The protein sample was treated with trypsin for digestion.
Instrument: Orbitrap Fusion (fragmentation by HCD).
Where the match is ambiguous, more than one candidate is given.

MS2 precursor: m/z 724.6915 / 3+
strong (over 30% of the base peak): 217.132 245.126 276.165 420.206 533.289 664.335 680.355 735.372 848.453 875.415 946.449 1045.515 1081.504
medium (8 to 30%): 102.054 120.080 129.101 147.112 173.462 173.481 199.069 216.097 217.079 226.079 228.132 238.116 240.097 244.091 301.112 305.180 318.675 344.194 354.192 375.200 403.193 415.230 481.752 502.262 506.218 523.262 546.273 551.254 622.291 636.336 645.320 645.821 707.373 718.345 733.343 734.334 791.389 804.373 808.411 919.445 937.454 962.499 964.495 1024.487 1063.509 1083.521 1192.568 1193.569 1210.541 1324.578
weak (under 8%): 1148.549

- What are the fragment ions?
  {"b7": 735.372, "b8": 848.453, "y6": 680.355, "y10": 1081.504, "y4": 420.206, "b6": 664.335, "y5": 533.289, "y3": 305.180, "y7": 808.411, "y8": 937.454, "y9": 1024.487, "internal NE": 244.091, "b5": 551.254, "b9": 962.499, "y7-NH3": 791.389, "E immonium": 102.054, "y11": 1210.541, "y1": 147.112, "y1-H2O": 129.101, "y12": 1324.578, "internal NI": 228.132, "F immonium": 120.080, "b7-NH3": 718.345, "internal SE": 217.079, "b10²⁺": 546.273, "b9²⁺": 481.752, "internal NE-H2O": 226.079, "a7": 707.373, "internal NE-CO": 216.097, "internal NEG": 301.112, "internal SE-H2O": 199.069, "y8-H2O": 919.445, "b11": 1148.549}

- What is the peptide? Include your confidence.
  LGEHNIAINEGSEQFIDSAK (confidence 99%)

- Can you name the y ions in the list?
  y1, y3, y4, y5, y6, y7, y8, y9, y10, y11 and y12.